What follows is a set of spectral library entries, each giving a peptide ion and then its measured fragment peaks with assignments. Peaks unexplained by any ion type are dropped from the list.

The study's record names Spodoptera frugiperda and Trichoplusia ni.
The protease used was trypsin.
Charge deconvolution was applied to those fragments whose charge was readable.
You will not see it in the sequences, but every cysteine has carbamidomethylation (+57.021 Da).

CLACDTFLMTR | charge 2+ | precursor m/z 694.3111
120.081  14 imm(F)
133.043  18 a1
158.092  4 y1-NH3
175.119  25 y1
246.127  100 a2
274.122  26 b2
276.167  5 y2
345.160  20 b3
407.208  8 y3
520.292  6 y4
667.361  7 y5
768.408  23 y6
883.433  15 y7
1043.464  24 y8
1114.502  46 y9
Assignment confidence: very high, 99%